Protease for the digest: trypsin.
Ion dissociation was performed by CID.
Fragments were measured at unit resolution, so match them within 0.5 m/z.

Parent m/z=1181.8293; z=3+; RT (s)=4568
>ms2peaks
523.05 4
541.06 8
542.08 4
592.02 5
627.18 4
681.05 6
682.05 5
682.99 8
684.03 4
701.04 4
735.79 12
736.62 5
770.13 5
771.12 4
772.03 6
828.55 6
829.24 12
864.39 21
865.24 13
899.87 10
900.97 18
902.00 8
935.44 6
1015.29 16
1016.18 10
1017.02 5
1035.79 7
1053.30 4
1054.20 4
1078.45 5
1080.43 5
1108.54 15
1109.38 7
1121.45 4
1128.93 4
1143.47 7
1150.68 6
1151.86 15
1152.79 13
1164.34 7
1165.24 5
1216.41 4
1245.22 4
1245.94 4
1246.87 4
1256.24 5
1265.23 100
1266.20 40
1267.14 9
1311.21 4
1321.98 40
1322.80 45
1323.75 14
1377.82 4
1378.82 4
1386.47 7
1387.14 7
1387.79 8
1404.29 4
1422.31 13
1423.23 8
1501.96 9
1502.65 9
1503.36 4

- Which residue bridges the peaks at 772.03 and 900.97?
  The two peaks differ by 128.94; this matches glutamate (E), residue mass 129.04.

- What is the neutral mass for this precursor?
  3542.466 Da, the result of (m/z minus 1.00728) times 3.

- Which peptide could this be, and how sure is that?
  [Gln->pyro-Glu]-QAQETC[Carbamidomethyl]AENPESGEC[Carbamidomethyl]AAAWDEVEEVSAAASHAR (99%)

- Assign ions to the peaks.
  1265.23 y24++; 1321.98 y25++; 864.39 y16++ or b16-H2O++; 900.97 b8+; 1015.29 y19++ or b9+; 1151.86 y22++; 1108.54 y21++; 1422.31 y27++ or b26-H2O++; 735.79 y14++; 899.87 y17++ or b17-H2O++; 1501.96 y28++ or b28++; 541.06 y5+ or b5+; 902.00 b8+ 13C; 1386.47 y26++; 772.03 b7+; 770.13 y8+; 701.04 b6+; 1216.41 y23++

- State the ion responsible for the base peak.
  m/z 1265.23 = y24++; the last 24 residues (PESGECAAAWDEVEEVSAAASHAR), charge 2+.

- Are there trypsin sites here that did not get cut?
  The peptide contains none.

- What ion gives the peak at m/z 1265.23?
  m/z 1265.23 is due to y24++, that is, the last 24 residues (PESGECAAAWDEVEEVSAAASHAR), charge 2+.